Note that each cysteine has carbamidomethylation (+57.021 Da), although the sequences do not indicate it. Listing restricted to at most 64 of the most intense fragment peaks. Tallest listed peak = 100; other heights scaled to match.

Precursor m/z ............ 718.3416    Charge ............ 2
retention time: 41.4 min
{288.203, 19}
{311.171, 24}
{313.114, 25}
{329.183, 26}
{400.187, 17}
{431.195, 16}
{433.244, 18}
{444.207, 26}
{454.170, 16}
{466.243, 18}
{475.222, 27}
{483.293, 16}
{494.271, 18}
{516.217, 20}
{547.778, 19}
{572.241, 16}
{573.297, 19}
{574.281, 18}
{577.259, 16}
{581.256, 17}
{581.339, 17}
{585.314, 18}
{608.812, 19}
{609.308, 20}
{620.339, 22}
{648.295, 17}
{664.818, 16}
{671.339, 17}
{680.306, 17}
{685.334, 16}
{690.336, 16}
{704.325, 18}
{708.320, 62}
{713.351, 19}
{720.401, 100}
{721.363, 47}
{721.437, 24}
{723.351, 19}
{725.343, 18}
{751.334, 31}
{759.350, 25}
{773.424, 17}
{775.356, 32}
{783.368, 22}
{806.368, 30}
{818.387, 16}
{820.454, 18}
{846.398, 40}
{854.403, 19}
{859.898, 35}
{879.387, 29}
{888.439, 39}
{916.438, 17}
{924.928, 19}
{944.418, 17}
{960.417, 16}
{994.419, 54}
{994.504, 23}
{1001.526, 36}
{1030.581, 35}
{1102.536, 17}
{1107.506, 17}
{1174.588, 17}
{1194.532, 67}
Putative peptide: QLSIDQFENEGR (confident, 99%)
Modifications: none; Precursor mass error: -3.7 ppm; Matched intensity: 20%; Bonds covered: 6 of 11; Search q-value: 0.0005; Observed mass: 1434.669 Da; Order not shown by the fragments: Q1-L2, F7-E8, N9-R12
Peak labels:
  475.222 y4
  751.334 y6
  879.387 y7
  994.419 y8
  1107.506 y9
  1194.532 y10
  329.183 b3
  431.195 y7-H2O^2+
  311.171 b3-H2O
  944.418 b8-NH3

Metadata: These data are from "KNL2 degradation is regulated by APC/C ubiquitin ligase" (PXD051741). The sample derives from Arabidopsis thaliana. Conditions of this sample: extract: IgG bead affinity purification, in-gel tryptic digest. Proteins were cut into peptides with trypsin. Spectra were acquired on maXis.